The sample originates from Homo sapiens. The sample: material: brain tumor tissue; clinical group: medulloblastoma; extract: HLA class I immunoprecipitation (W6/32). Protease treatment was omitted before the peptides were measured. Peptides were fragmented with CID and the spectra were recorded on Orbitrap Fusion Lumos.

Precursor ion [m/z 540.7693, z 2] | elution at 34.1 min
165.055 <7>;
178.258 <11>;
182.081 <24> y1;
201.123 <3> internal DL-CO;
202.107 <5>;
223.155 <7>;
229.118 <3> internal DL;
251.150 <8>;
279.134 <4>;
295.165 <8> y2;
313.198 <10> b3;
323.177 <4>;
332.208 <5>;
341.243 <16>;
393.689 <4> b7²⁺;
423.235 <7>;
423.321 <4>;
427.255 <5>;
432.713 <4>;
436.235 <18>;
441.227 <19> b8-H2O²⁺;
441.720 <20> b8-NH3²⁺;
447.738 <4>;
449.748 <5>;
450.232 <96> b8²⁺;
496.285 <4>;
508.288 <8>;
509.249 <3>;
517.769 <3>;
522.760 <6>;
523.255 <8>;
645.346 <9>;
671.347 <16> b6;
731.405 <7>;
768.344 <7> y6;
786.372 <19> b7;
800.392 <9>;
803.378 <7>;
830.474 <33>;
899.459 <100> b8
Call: GVRTEQDLY 0.99
Mods: none
Formula: C46H73N13O17
Precursor mass error: -0.6 ppm
Cleavages seen: 4 of 8
Order taken from the database: G1-R3, T4-Q6